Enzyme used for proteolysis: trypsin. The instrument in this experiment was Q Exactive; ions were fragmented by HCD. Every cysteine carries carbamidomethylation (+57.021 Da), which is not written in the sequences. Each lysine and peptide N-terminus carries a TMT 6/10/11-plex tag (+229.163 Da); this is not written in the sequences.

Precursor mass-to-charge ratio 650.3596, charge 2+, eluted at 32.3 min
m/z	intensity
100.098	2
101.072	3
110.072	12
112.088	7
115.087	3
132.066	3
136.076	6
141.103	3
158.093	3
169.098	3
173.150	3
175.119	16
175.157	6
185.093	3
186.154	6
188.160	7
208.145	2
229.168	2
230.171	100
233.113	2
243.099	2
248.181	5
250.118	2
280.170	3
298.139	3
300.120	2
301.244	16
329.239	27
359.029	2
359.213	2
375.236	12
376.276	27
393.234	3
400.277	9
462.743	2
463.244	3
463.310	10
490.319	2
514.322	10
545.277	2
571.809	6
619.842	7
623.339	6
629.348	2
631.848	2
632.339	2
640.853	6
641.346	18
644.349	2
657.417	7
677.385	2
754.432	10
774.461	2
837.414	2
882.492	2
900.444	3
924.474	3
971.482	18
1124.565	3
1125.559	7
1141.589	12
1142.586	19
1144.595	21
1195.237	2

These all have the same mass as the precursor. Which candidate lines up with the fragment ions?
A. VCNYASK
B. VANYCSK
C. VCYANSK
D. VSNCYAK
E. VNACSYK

Answer: B

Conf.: 0.99
Ions assigned:
immonium Y	136.08
intact tag	230.17
a1	301.24
b1	329.24
y1	376.28
b2	400.28
y2	463.31
b3	514.32
y3	623.34
b4	677.39
b5	837.41
y5	900.44
y6	971.48